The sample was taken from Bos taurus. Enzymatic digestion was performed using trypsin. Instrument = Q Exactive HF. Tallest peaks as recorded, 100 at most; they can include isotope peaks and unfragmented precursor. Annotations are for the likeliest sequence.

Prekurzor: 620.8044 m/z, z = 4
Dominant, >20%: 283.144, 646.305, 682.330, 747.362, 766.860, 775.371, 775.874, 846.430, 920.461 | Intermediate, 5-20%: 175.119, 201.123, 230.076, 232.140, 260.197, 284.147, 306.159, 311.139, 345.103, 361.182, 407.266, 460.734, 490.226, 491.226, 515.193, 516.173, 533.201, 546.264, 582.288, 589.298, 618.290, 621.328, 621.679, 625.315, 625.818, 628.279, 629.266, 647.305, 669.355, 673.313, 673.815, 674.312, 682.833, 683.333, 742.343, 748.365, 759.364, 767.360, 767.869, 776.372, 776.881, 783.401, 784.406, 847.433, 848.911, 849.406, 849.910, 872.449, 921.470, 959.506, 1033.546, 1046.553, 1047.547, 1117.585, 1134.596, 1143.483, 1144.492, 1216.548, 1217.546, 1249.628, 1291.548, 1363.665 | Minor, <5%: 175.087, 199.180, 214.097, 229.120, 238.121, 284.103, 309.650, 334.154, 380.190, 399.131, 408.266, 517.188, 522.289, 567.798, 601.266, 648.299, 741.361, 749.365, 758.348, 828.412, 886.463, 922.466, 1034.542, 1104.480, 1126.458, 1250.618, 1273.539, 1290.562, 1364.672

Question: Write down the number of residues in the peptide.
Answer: Its length is 23 residues.

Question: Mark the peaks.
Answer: 175.119 -> y1 | 232.140 -> y2 | 361.182 -> y3 | 490.226 -> y4 | 589.298 -> y5 | 646.305 -> y6 | 747.362 -> y7 | 846.430 -> y8 | 959.506 -> y9 | 1046.553 -> y10 | 1117.585 -> y11 | 533.201 -> b5 | 759.364 -> b7 | 872.449 -> b8 | 1216.548 -> b11 | 828.412 -> y8-H2O | 515.193 -> b5-H2O | 516.173 -> b5-NH3 | 582.288 -> b6-CH4SO | 628.279 -> b6-H2O | 629.266 -> b6-NH3 | 741.361 -> b7-H2O | 742.343 -> b7-NH3 | 345.103 -> internal DDN | 491.226 -> y4+i | 647.305 -> y6+i | 748.365 -> y7+i | 749.365 -> y7+2i | 847.433 -> y8+i | 1217.546 -> b11+i

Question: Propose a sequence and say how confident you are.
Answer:
- QAADM(ox)ILLDDNFASIVTGVEEGR: 99%
Likely also present: YFWNDTLHNFDFLK (3+, m/z 620.63): 260.197 -> y2 | 311.139 -> b2 | 407.266 -> y3 | 522.289 -> y4 | 669.355 -> y5 | 783.401 -> y6 | 920.461 -> y7 | 1033.546 -> y8 | 1134.596 -> y9 | 1363.665 -> y11